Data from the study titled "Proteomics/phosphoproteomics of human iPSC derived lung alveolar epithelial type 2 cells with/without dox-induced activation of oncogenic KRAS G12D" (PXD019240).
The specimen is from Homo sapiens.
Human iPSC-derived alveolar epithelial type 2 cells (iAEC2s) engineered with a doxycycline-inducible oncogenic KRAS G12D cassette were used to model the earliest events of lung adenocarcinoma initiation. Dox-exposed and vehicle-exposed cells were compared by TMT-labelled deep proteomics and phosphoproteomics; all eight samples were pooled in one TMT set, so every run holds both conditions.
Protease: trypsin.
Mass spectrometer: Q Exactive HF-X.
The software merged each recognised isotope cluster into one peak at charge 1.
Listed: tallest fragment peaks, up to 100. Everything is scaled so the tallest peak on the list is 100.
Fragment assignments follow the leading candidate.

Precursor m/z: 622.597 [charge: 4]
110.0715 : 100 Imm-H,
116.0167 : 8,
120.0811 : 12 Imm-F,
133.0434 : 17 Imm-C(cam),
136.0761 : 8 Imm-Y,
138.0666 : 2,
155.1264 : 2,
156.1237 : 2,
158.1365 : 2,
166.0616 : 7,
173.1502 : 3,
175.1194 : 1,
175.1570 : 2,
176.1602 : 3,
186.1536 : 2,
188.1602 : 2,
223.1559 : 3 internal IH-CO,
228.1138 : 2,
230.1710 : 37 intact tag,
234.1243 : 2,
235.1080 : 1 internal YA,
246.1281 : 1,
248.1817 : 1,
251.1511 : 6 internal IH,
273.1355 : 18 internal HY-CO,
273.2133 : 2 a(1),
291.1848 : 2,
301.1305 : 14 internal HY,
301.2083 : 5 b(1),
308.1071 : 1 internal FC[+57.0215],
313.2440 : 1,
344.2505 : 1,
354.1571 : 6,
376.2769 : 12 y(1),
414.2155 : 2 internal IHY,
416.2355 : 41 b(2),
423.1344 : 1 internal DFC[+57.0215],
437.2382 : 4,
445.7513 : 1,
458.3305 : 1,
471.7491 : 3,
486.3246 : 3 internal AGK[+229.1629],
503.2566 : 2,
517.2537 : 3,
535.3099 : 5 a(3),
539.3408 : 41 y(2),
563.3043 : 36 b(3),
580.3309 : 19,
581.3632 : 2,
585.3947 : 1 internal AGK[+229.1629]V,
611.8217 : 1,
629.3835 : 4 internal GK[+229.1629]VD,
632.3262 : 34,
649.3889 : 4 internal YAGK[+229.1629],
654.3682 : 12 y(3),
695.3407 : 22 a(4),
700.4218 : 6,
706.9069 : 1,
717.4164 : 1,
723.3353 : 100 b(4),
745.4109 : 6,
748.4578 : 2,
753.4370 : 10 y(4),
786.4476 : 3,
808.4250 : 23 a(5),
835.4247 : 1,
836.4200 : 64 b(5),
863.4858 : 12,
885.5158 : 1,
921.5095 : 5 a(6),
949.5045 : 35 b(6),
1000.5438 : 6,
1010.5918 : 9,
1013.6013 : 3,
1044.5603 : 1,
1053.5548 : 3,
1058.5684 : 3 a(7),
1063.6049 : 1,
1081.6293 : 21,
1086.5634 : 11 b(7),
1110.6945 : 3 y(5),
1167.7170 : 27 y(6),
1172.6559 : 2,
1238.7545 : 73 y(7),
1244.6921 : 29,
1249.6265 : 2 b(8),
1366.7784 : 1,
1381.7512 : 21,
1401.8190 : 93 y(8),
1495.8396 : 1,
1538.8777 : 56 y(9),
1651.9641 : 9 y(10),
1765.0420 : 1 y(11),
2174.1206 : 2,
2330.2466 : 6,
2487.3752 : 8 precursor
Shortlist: {"[+229.1629]-ADFC[+57.0215]IIHYAGK[+229.1629]VDYK[+229.1629]": 0.99}
PTMs: a TMT 6/10/11-plex tag on the N-terminus, carbamidomethylation on C4, a TMT 6/10/11-plex tag on K11 and a TMT 6/10/11-plex tag on K15
Cleavages seen: 14 of 14
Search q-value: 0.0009
Measured neutral mass: 2486.359 Da
Order not fixed by the main ion series: none